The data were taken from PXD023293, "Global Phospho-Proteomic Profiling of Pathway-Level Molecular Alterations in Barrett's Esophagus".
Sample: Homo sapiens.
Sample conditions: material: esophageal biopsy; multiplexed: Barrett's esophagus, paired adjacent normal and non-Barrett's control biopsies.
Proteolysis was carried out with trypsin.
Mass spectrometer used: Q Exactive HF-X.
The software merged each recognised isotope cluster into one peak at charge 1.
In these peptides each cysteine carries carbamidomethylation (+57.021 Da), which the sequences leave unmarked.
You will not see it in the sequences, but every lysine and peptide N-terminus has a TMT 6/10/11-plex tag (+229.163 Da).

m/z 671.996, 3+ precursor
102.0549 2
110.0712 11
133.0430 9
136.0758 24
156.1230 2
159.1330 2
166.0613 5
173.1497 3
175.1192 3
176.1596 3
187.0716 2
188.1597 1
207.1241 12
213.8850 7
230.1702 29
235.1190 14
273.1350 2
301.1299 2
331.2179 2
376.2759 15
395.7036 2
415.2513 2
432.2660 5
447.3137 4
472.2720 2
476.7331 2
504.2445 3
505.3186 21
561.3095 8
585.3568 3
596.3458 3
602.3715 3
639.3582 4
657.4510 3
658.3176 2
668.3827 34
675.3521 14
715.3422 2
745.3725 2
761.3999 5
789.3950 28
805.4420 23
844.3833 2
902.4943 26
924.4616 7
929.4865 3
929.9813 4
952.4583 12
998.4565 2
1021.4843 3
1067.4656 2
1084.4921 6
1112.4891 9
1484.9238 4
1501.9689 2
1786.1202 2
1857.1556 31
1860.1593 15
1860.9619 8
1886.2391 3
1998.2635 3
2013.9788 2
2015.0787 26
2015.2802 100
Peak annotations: {"102.05": "E immonium", "110.07": "H immonium", "133.04": "C(cam) immonium", "136.08": "Y immonium", "230.17": "whole tag", "331.22": "b1", "376.28": "y1", "432.27": "b2", "505.32": "y2", "561.31": "b3", "668.38": "y3", "675.35": "b4", "761.40": "a5", "789.40": "b5", "805.44": "y4", "902.49": "y5", "924.46": "a6", "952.46": "b6", "1084.49": "a7", "1112.49": "b7", "2013.98": "p"}
Possible peptides:
- TTENNYCPHYEK | 99%
PTMs: only the fixed ones
Chemical formula: C82[13C]8H134N20[15N]2O28S
Calculated mass: 2012.9668 Da
Cleavages seen: 11 of 11
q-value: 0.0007
From protein: Ephrin-B1 (EFNB1, P98172)
Position in protein: 308-319
Organism: Homo sapiens
Measured neutral mass: 2012.966 Da
Order taken from the database: none